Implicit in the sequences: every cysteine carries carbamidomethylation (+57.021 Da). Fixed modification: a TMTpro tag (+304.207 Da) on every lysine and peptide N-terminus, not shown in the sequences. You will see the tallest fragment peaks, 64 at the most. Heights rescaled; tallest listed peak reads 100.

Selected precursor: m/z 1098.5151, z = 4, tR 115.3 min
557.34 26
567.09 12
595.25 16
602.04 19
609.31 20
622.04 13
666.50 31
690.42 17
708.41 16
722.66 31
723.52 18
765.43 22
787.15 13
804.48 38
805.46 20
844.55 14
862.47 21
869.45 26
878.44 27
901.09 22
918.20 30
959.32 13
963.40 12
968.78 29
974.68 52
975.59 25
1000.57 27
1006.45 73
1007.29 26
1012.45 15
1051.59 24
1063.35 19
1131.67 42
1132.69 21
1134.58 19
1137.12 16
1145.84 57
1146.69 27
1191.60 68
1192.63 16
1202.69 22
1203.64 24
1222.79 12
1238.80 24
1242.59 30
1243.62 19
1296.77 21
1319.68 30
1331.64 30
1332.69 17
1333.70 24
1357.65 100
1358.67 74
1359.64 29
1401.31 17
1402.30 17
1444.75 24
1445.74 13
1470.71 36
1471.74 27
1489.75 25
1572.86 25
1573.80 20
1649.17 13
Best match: SLGQNPTEAELQDM[+15.9949]INEVDADGN[+0.9840]GTIDFPEFLTMMAR, 0.25; or SLGQNPTEAELQDM[+15.9949]IN[+0.9840]EVDADGNGTIDFPEFLTMMAR, 0.10
Interpreted peaks, assuming the first: 609.31 (y_5); 622.04 (y_10++); 666.50 (b_10++); 690.42 (b_4); 804.48 (b_5); 805.46 (b_5 13C); 869.45 (y_7); 901.09 (y_16++); 918.20 (b_14++); 1051.59 (y_19++); 1131.67 (b_8); 1132.69 (b_8 13C); 1145.84 (b_18++); 1202.69 (b_9); 1222.79 (y_22++); 1238.80 (b_20++); 1242.59 (y_10); 1243.62 (y_10 13C); 1331.64 (b_10); 1332.69 (b_10 13C); 1357.65 (y_11); 1358.67 (y_11 13C); 1444.75 (b_11); 1445.74 (b_11 13C); 1470.71 (y_12); 1471.74 (y_12 13C); 1572.86 (b_12); 1573.80 (b_12 13C)

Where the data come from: Sampled organism(s): Homo sapiens. Sample details: material: retina (macular punch inferior to fovea); mixed in multiplex: post-mortem interval 12 h and 18 h, 7 donors; fraction: high pH fraction 23% acetonitrile. The digestion used trypsin. MS/MS on Orbitrap Eclipse, fragmentation by CID. Fragments were measured at unit resolution, so match them within 0.5 m/z.